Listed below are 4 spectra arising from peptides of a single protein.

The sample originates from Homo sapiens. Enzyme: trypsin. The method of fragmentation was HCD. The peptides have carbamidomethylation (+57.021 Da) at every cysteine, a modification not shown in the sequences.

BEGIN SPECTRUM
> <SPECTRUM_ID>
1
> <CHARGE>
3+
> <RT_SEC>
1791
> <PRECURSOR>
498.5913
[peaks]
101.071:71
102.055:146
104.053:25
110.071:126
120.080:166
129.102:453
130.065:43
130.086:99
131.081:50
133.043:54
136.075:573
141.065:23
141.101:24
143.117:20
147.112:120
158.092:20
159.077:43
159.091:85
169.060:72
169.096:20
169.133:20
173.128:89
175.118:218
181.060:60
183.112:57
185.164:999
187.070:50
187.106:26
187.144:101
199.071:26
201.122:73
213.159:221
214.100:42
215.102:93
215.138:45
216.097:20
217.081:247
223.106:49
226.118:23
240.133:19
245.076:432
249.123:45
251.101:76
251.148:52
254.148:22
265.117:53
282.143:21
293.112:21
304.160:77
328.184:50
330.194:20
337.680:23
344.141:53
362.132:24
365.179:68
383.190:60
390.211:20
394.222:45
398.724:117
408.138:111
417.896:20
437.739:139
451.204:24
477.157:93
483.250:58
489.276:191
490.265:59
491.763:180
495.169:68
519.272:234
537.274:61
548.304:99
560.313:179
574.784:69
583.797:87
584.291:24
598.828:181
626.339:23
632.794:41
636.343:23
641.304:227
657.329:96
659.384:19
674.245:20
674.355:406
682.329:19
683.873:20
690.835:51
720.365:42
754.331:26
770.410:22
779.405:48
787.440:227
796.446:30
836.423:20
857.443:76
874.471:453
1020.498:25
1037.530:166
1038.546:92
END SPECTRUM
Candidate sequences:
- LVDEYSLNAGKQ[+0.9840]R | secure, 99%
Assigned peaks: 185.164 -> a2, 136.075 -> imm Y, 874.471 -> y8, 245.076 -> internal DE, 674.355 -> y6, 217.081 -> internal DE-CO, 519.272 -> y9++, 787.440 -> y7, 641.304 -> y11++, 213.159 -> b2, 175.118 -> y1, 489.276 -> y4, 560.313 -> y5, 1037.530 -> y9, 102.055 -> imm E, 437.739 -> y8++, 408.138 -> internal DEY, 657.329 -> y6-NH3, 215.102 -> internal VD, 173.128 -> internal SL-CO, 583.797 -> y10++, 304.160 -> y2, 251.101 -> internal YS, 857.443 -> y8-NH3, 201.122 -> internal SL, 574.784 -> y10-H2O++, 495.169 -> internal DEYS, 183.112 -> internal SL-H2O, 344.141 -> internal VDE, 265.117 -> internal EY-CO, 690.835 -> y12++, 328.184 -> b3, 223.106 -> internal YS-CO, 394.222 -> y7++, 632.794 -> y11-NH3++, 187.106 -> internal VD-CO, 1020.498 -> y9-NH3, 337.680 -> y6++, 770.410 -> y7-NH3, 293.112 -> internal EY, 158.092 -> y1-NH3, 682.329 -> y12-NH3++

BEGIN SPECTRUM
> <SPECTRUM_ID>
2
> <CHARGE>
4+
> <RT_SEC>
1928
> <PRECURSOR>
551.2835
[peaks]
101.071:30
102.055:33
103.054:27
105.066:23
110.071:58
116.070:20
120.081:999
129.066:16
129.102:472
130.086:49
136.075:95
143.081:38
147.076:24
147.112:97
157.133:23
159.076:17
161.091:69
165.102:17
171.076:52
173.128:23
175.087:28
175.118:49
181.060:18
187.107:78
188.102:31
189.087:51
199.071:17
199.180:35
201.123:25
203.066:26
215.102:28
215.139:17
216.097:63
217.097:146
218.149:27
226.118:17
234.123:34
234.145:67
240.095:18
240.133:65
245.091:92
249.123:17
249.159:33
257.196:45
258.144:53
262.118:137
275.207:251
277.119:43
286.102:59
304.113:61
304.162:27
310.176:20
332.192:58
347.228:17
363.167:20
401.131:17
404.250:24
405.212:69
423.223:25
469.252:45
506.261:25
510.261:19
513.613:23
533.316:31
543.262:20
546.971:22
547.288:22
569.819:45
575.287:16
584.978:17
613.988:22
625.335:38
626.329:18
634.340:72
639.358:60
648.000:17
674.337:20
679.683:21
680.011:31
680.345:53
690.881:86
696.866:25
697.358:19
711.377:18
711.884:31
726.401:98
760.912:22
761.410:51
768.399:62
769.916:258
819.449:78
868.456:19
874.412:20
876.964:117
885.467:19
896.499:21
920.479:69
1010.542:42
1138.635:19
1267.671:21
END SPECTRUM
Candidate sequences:
- FNTSDVSAIEKNKEGLHNAK | secure, 99%
Assigned peaks: 120.081 -> imm F, 129.102 -> y1-H2O, 769.916 -> y14++, 262.118 -> b2, 876.964 -> y16++, 726.401 -> y13++, 147.112 -> y1, 245.091 -> b2-NH3, 690.881 -> y12++, 819.449 -> y15++, 187.107 -> internal VS, 634.340 -> y11++, 920.479 -> y17++, 161.091 -> internal TS-CO, 240.133 -> internal EK-H2O, 216.097 -> internal NT, 768.399 -> y7, 304.113 -> internal TSD, 639.358 -> y6, 286.102 -> internal TSD-H2O, 332.192 -> y3, 110.071 -> imm H, 258.144 -> internal EK, 171.076 -> internal TS-H2O, 189.087 -> internal TS, 761.410 -> y14-NH3++, 130.086 -> y1-NH3, 569.819 -> y10++, 469.252 -> y4, 1010.542 -> y9, 625.335 -> y11-H2O++, 234.123 -> a2, 102.055 -> imm E, 188.102 -> internal NT-CO, 215.102 -> internal DV, 218.149 -> y2, 203.066 -> internal SD, 201.123 -> y2-NH3, 513.613 -> y14+++, 760.912 -> y14-H2O++, 613.988 -> y17+++, 1267.671 -> y11, 896.499 -> y8, 363.167 -> b3, 868.456 -> y16-NH3++, 1138.635 -> y10, 584.978 -> y16+++, 159.076 -> internal SA

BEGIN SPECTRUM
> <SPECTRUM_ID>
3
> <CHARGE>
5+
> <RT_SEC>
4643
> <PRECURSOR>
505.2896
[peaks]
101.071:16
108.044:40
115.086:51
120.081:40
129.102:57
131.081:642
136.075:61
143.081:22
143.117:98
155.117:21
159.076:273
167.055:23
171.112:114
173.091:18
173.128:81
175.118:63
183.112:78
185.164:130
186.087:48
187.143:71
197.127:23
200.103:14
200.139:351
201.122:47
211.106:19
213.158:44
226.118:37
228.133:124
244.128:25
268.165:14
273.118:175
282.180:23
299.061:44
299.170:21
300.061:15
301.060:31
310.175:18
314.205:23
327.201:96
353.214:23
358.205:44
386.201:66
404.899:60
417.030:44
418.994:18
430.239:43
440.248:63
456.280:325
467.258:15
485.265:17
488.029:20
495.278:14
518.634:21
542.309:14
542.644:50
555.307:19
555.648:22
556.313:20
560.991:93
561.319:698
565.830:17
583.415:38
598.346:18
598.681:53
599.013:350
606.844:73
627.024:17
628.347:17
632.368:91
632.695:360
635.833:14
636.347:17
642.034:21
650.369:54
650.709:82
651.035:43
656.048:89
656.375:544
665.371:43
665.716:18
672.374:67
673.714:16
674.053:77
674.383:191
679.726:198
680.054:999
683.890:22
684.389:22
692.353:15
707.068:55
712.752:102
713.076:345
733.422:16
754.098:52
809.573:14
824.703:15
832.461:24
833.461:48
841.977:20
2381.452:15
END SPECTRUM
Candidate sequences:
- SANLVAATLGAILN[+0.9840]RLRDNKGTPR | probable, 95%
Assigned peaks: 680.054 -> y19+++, 561.319 -> y15+++, 131.081 -> a2, 656.375 -> y18+++, 632.695 -> y17+++, 200.139 -> internal NL-CO, 599.013 -> y16+++, 713.076 -> y20+++, 159.076 -> b2, 273.118 -> b3, 185.164 -> internal LV-CO, 228.133 -> internal NL, 171.112 -> internal VA, 143.117 -> internal VA-CO, 327.201 -> internal NLV, 606.844 -> y10++, 672.374 -> y6, 386.201 -> b4, 175.118 -> y1, 404.899 -> y10+++, 115.086 -> internal AA-CO, 186.087 -> internal AN, 213.158 -> internal LV, 358.205 -> a4, 430.239 -> y4, 226.118 -> internal AAT-H2O, 244.128 -> internal AAT, 832.461 -> y15-H2O++, 143.081 -> internal AA, 518.634 -> y13+++, 299.170 -> internal ANL, 556.313 -> b6, 173.091 -> internal AT, 485.265 -> b5, 467.258 -> b5-H2O, 542.309 -> y14+++

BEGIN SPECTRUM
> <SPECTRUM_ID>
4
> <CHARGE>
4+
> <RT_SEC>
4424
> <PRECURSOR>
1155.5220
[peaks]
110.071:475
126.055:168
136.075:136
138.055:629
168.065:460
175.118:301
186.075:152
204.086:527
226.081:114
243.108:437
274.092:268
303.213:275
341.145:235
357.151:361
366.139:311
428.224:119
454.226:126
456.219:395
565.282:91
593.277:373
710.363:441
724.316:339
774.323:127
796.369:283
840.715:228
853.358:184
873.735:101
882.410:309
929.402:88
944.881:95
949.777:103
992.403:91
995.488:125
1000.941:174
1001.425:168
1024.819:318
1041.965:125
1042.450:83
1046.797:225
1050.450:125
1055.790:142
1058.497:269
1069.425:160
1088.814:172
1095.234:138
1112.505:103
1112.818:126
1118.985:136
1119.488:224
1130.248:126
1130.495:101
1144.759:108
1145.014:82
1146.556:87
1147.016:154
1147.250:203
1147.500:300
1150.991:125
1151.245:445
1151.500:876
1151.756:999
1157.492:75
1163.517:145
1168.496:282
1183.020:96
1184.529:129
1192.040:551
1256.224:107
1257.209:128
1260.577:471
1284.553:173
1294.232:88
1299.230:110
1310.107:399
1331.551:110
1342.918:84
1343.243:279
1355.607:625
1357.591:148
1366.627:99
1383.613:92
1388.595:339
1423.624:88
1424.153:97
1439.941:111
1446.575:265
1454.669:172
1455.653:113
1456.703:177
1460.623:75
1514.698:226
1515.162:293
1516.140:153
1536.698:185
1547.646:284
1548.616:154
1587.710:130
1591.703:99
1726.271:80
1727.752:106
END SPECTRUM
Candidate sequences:
- NQNVHMESEVYDTPENIVHGSGSQLFDHVAECLGDFMEKR | secure, 99%
Assigned peaks: 1151.500 -> b10-NH3, 1355.607 -> y11, 1192.040 -> y21++, 110.071 -> imm H, 1260.577 -> y22++, 1151.245 -> parent-NH3++++, 710.363 -> y5, 243.108 -> b2, 1310.107 -> y23++, 456.219 -> b4, 593.277 -> b5, 357.151 -> b3, 724.316 -> b6, 1024.819 -> y27+++, 882.410 -> y7, 175.118 -> y1, 1147.500 -> b20++, 1547.646 -> b13, 796.369 -> y13++, 1168.496 -> b10, 1343.243 -> y35+++ iso1, 303.213 -> y2, 1058.497 -> y28+++, 1446.575 -> b12, 341.145 -> internal PEN, 840.715 -> y22+++, 1514.698 -> b27++, 1119.488 -> b19++ iso1, 1536.698 -> y27++, 853.358 -> b7, 1000.941 -> b17++, 1284.553 -> y10, 1088.814 -> b29+++, 1454.669 -> y12, 1069.425 -> b9, 1163.517 -> y20++, 1055.790 -> b28+++, 136.075 -> imm Y, 1118.985 -> b19++, 774.323 -> b13++, 454.226 -> internal PENI, 1041.965 -> b18-NH3++, 995.488 -> y8, 1050.450 -> b18++, 428.224 -> a4, 226.081 -> b2-NH3, 1331.551 -> b11, 1256.224 -> y33+++, 1112.505 -> b30+++, 873.735 -> y23+++, 1366.627 -> y24++, 1183.020 -> y21-H2O++, 1383.613 -> b25++, 565.282 -> a5, 992.403 -> b17-NH3++, 1342.918 -> y35+++, 1726.271 -> y30++

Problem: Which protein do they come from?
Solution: Hexokinase-1 (HK1, P19367).

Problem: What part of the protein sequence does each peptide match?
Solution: NQNVHMESEVYDTPENIVHGSGSQLFDHVAECLGDFMEKR (102-141), FNTSDVSAIEKNKEGLHNAK (334-353), SANLVAATLGAILNRLRDNKGTPR (382-405), LVDEYSLNAGKQR (728-740).

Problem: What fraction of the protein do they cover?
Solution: Residues covered: 97; residues in the protein: 917; coverage: 11%.